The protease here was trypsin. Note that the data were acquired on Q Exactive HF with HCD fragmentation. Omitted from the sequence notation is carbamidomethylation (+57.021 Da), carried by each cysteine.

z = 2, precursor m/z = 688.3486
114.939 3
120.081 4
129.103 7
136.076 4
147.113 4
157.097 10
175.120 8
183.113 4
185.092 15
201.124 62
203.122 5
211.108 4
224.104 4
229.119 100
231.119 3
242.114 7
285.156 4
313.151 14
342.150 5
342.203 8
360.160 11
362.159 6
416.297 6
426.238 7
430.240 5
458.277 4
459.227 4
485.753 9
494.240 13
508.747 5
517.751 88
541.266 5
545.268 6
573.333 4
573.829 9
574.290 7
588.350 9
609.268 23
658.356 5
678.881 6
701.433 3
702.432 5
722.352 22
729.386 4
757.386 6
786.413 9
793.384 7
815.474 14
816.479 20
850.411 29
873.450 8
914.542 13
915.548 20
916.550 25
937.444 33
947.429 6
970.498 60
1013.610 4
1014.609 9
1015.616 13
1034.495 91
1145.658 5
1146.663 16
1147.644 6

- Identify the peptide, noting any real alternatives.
  DLLPSGAIDAM[Oxidation]TR, probability 99%

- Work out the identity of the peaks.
  - 229.119: b2
- 1034.495: y10
- 517.751: y10^2+
- 201.124: a2
- 970.498: y10-CH4SO
- 937.444: y9
- 850.411: y8
- 609.268: y5
- 722.352: y6
- 185.092: internal PS
- 313.151: internal PSGA
- 494.240: y4
- 157.097: internal PS-CO
- 786.413: y8-CH4SO
- 485.753: y10-CH4SO^2+
- 873.450: y9-CH4SO
- 175.120: y1
- 342.203: b3
- 793.384: y7
- 242.114: internal PSG
- 574.290: y11^2+
- 426.238: internal PSGAI
- 545.268: y5-CH4SO
- 541.266: internal PSGAID
- 430.240: y4-CH4SO
- 508.747: y10-H2O^2+
- 658.356: y6-CH4SO
- 729.386: y7-CH4SO
- 224.104: internal PSG-H2O
- 211.108: b2-H2O
Probable second peptide in the scan: EVMVVNIGDKLR (2+, m/z 686.88): b3 360.160, y3 416.297, b4 459.227, y5 588.350, y6 701.433, y7 815.474, y8 914.542, y9 1013.610